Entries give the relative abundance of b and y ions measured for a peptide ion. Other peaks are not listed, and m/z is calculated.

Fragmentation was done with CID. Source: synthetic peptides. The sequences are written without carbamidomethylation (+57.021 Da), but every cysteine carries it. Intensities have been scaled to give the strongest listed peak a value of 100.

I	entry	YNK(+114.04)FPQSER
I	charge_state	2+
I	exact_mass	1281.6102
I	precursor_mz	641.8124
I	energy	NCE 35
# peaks
260.1297 | 1.0 (y4++)
278.1135 | 3.0 (b2)
304.1616 | 2.0 (y2)
391.1936 | 14.0 (y3)
446.7192 | 2.0 (b6++)
503.2592 | 37.0 (y7++)
519.2521 | 11.0 (y4)
520.2514 | 36.0 (b3)
554.7565 | 5.0 (b8++)
560.2807 | 10.0 (y8++)
616.3049 | 100.0 (y5)
667.3198 | 38.0 (b4)
763.3734 | 51.0 (y6)
764.3726 | 14.0 (b5)
892.4312 | 6.0 (b6)
979.4632 | 1.0 (b7)
1005.5112 | 9.0 (y7)
1108.5059 | 3.0 (b8)

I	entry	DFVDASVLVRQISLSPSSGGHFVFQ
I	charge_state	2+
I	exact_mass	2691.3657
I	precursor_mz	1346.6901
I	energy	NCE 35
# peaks
540.2817 | 1.0 (y4)
635.2672 | 1.0 (b6)
672.3695 | 3.0 (b12++)
677.3406 | 4.0 (y5)
715.8856 | 3.0 (b13++)
734.3356 | 4.0 (b7)
791.3835 | 6.0 (y7)
847.4196 | 3.0 (b8)
878.4155 | 7.0 (y8)
923.4839 | 1.0 (y17++)
946.4880 | 3.0 (b9)
951.5020 | 2.0 (b18++)
965.4476 | 6.0 (y9)
980.0128 | 2.0 (b19++)
1029.5602 | 3.0 (y19++)
1062.5004 | 60.0 (y10)
1073.0762 | 3.0 (y20++)
1077.0529 | 37.0 (b21++)
1102.5891 | 11.0 (b10)
1108.5947 | 43.0 (y21++)
1149.5323 | 67.0 (y11)
1150.5872 | 100.0 (b22++)
1166.1083 | 2.0 (y22++)
1200.1213 | 90.0 (b23++)
1215.6425 | 6.0 (y23++)
1230.6477 | 21.0 (b11)
1262.6165 | 10.0 (y12)
1273.6555 | 77.0 (b24++)
1289.1766 | 27.0 (y24++)
1349.6484 | 1.0 (y13)
1430.7638 | 13.0 (b13)
1462.7325 | 6.0 (y14)
1543.8479 | 78.0 (b14)
1590.7911 | 3.0 (y15)
1630.8799 | 56.0 (b15)
1746.8922 | 13.0 (y16)
1814.9647 | 6.0 (b17)
1845.9606 | 5.0 (y17)
1901.9967 | 5.0 (b18)
1959.0182 | 8.0 (b19)

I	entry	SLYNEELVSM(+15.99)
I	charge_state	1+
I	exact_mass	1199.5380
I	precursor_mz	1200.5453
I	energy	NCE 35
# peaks
465.2378 | 4.0 (y4)
478.2296 | 2.0 (b4)
594.2803 | 3.0 (y5)
607.2722 | 4.0 (b5)
723.3229 | 2.0 (y6)
736.3148 | 7.0 (b6)
837.3658 | 4.0 (y7)
849.3989 | 27.0 (b7)
948.4673 | 100.0 (b8)
1000.4292 | 12.0 (y8)
1035.4993 | 27.0 (b9)

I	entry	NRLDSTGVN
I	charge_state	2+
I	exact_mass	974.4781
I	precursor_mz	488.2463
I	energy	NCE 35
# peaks
232.1292 | 4.0 (y2)
271.1513 | 4.0 (b2)
289.1506 | 4.0 (y3)
372.6854 | 3.0 (b7++)
384.2354 | 3.0 (b3)
390.1983 | 5.0 (y4)
422.2196 | 28.0 (b8++)
477.2303 | 8.0 (y5)
499.2623 | 10.0 (b4)
586.2944 | 6.0 (b5)
592.2573 | 2.0 (y6)
687.3420 | 11.0 (b6)
705.3414 | 5.0 (y7)
744.3635 | 11.0 (b7)
843.4319 | 100.0 (b8)

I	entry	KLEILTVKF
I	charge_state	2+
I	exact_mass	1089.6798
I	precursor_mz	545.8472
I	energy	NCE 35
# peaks
166.0863 | 6.0 (y1)
242.1863 | 5.0 (b2)
294.1812 | 22.0 (y2)
371.2289 | 5.0 (b3)
393.2496 | 6.0 (y3)
399.2602 | 1.0 (b7++)
425.2577 | 3.0 (y7++)
481.7997 | 2.0 (y8++)
484.3130 | 12.0 (b4)
494.2973 | 13.0 (y4)
597.3970 | 18.0 (b5)
607.3813 | 14.0 (y5)
698.4447 | 15.0 (b6)
720.4655 | 14.0 (y6)
797.5131 | 100.0 (b7)
849.5081 | 32.0 (y7)
925.6081 | 20.0 (b8)
962.5921 | 38.0 (y8)

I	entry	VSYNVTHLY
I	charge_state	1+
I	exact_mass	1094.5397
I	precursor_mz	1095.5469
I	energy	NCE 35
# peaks
432.2242 | 8.0 (y3)
464.2140 | 1.0 (b4)
533.2719 | 8.0 (y4)
563.2824 | 2.0 (b5)
632.3402 | 2.0 (y5)
664.3301 | 2.0 (b6)
746.3832 | 3.0 (y6)
801.3890 | 31.0 (b7)
909.4465 | 4.0 (y7)
914.4730 | 100.0 (b8)

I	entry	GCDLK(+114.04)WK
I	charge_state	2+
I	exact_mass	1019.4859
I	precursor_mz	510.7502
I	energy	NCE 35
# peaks
147.1128 | 3.0 (y1)
218.0594 | 22.0 (b2)
333.1921 | 86.0 (y2)
402.2242 | 2.0 (y5++)
437.6974 | 2.0 (b6++)
446.1704 | 19.0 (b4)
482.2395 | 47.0 (y6++)
575.3300 | 65.0 (y3)
688.4141 | 79.0 (y4)
803.4410 | 100.0 (y5)
874.3876 | 27.0 (b6)

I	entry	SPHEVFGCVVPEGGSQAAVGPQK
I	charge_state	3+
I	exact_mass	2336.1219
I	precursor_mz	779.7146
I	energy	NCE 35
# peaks
226.1004 | 1.0 (b4++)
372.2242 | 10.0 (y3)
429.2456 | 41.0 (y4)
451.1936 | 2.0 (b4)
457.6949 | 3.0 (b8++)
471.7538 | 2.0 (y10++)
507.2291 | 23.0 (b9++)
528.3140 | 12.0 (y5)
550.2620 | 1.0 (b5)
556.7633 | 46.0 (b10++)
564.7858 | 1.0 (y12++)
599.3511 | 9.0 (y6)
605.2897 | 5.0 (b11++)
613.3122 | 100.0 (y13++)
662.8464 | 11.0 (y14++)
669.8110 | 3.0 (b12++)
670.3882 | 13.0 (y7)
697.3304 | 3.0 (b6)
698.3217 | 8.0 (b13++)
712.3806 | 7.0 (y15++)
726.8325 | 5.0 (b14++)
754.3519 | 1.0 (b7)
770.3484 | 11.0 (b15++)
792.3959 | 1.0 (y16++)
798.4468 | 5.0 (y8)
820.9067 | 1.0 (y17++)
834.3777 | 11.0 (b16++)
869.8963 | 16.0 (b17++)
885.4789 | 3.0 (y9)
894.4409 | 3.0 (y18++)
905.4149 | 29.0 (b18++)
914.3825 | 5.0 (b8)
942.5003 | 7.0 (y10)
943.9751 | 4.0 (y19++)
954.9491 | 60.0 (b19++)
983.4598 | 49.0 (b20++)
999.5218 | 8.0 (y11)
1013.4509 | 17.0 (b9)
1096.0155 | 17.0 (b22++)
1112.5193 | 65.0 (b10)
1128.5643 | 1.0 (y12)
1225.6172 | 66.0 (y13)

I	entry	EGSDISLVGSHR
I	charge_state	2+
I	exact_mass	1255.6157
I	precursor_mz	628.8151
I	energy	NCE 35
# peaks
312.1779 | 7.7 (y2)
389.1303 | 10.3 (b4)
399.2099 | 10.3 (y3)
434.7536 | 7.7 (y8++)
456.2314 | 100.0 (y4)
492.2671 | 5.1 (y9++)
502.2144 | 7.7 (b5)
535.7831 | 10.3 (y10++)
541.7593 | 5.1 (b11++)
555.2997 | 51.3 (y5)
564.2938 | 25.6 (y11++)
589.2464 | 5.1 (b6)
668.3839 | 25.6 (y6)
702.3304 | 10.3 (b7)
755.4158 | 76.9 (y7)
801.3989 | 15.4 (b8)
858.4203 | 2.6 (b9)
868.4999 | 15.4 (y8)
983.5269 | 5.1 (y9)
1082.5112 | 5.1 (b11)

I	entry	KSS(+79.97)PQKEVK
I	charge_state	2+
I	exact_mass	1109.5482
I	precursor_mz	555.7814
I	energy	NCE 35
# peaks
216.1343 | 19.0 (b2)
246.1812 | 100.0 (y2)
252.1630 | 2.0 (y4++)
304.6256 | 6.0 (b5++)
316.1923 | 11.0 (y5++)
364.7187 | 7.0 (y6++)
368.6731 | 15.0 (b6++)
375.2238 | 34.0 (y3)
383.1326 | 5.0 (b3)
433.1944 | 47.0 (b7++)
448.2179 | 36.0 (y7++)
480.1854 | 22.0 (b4)
482.7286 | 58.0 (b8++)
491.7339 | 75.0 (y8++)
503.3188 | 47.0 (y4)
608.2440 | 11.0 (b5)
631.3774 | 4.0 (y5)
728.4301 | 68.0 (y6)
736.3389 | 27.0 (b6)
865.3815 | 43.0 (b7)
895.4285 | 7.0 (y7)
964.4500 | 64.0 (b8)
982.4605 | 59.0 (y8)

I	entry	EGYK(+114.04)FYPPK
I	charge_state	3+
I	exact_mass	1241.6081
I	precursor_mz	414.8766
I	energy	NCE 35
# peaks
147.1128 | 3.0 (y1)
171.1128 | 4.0 (y3++)
187.0713 | 1.0 (b2)
244.1656 | 3.0 (y2)
252.6445 | 9.0 (y4++)
296.6399 | 1.0 (b4++)
326.1787 | 10.0 (y5++)
341.2183 | 100.0 (y3)
370.1741 | 4.0 (b5++)
447.2476 | 2.0 (y6++)
451.7058 | 8.0 (b6++)
500.2322 | 3.0 (b7++)
504.2816 | 22.0 (y4)
548.7585 | 1.0 (b8++)
557.2900 | 2.0 (y8++)
592.2725 | 2.0 (b4)
651.3501 | 7.0 (y5)
739.3409 | 1.0 (b5)